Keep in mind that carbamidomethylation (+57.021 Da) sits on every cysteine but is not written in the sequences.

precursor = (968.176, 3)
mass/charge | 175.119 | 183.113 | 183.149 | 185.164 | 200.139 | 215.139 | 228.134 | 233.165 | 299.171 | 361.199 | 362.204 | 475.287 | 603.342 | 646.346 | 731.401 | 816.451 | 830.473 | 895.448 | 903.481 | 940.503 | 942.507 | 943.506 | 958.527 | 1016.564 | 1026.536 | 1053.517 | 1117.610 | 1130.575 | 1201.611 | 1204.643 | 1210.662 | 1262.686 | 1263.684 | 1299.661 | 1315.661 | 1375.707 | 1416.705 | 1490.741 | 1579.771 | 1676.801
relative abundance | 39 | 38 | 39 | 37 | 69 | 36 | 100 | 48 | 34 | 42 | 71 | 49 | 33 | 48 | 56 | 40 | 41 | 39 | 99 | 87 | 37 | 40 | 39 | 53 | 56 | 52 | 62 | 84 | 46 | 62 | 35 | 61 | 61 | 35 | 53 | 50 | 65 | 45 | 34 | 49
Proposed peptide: QVIALNNCLLALYTNAGDQVQQLSQK, near certain
Modified residues: only the fixed ones
Intensity explained: 44%
Bonds covered: 14 of 25
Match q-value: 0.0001
Protein match: Signal recognition particle subunit SRP72 (Srp72, Q5BHY9)
Protein positions: 297-322
Organism: Drosophila melanogaster
Residues the ladder does not order: Q1-V2, I3-L9, L10-A11, G17-D18, S24-K26
Ions assigned:
mz,ion
200.139,a2+
228.134,b2+
299.171,int. ALN
362.204,y3+
475.287,y4+
603.342,y5+
731.401,y6+
830.473,y7+
895.448,b8-H2O+
958.527,y8+
1026.536,b9+
1130.575,y10+
1201.611,y11+
1210.662,b11+
1315.661,y12+
1416.705,y13+
1579.771,y14+

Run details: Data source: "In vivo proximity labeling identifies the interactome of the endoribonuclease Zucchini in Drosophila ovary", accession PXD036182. The sample was prepared from Drosophila melanogaster. Sample details: material: ovary; genotype: transgenic Zucchini-TurboID; treatment: bait: Zucchini-TurboID; extract: streptavidin-enriched biotinylated peptides. Enzyme: trypsin. Recorded with HCD fragmentation (instrument: Orbitrap Eclipse).